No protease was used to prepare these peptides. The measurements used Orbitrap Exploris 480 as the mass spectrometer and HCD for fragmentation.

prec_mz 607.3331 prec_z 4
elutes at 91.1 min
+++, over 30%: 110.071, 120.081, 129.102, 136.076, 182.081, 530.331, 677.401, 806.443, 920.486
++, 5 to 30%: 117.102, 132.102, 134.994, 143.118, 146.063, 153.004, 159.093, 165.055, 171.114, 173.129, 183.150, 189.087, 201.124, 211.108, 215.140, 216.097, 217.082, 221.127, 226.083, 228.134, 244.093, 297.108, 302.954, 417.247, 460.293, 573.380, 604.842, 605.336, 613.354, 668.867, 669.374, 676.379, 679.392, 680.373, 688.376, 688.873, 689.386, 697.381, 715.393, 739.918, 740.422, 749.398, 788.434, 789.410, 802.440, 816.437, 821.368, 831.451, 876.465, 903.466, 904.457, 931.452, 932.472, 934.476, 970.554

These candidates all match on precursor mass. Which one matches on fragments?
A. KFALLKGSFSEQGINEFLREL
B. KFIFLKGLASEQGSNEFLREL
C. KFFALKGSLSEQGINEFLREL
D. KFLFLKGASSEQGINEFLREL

Result: A, KFALLKGSFSEQGINEFLREL. How many b and y ions does each candidate match? 11 for A, 6 for B, 9 for C and 9 for D.

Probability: 0.99
Peak identities: y(1) at 132.10, y(3) at 417.25, y(4) at 530.33, y(5) at 677.40, y(6) at 806.44, y(7) at 920.49, b(4) at 460.29, b(5) at 573.38, b(11) 2+ at 604.84, b(12) 2+ at 668.87, b(13) 2+ at 697.38, y(6)-H2O at 788.43, y(6)-NH3 at 789.41, y(7)-NH3 at 903.47, b(13)-H2O 2+ at 688.38, b(13)-NH3 2+ at 688.87, GI-CO internal at 143.12, GI internal at 171.11, SE-CO internal at 189.09, NE-CO internal at 216.10, SE internal at 217.08, NE-H2O internal at 226.08, IN internal at 228.13, NE internal at 244.09, immonium F at 120.08, b(12) 2+ M+1 at 669.37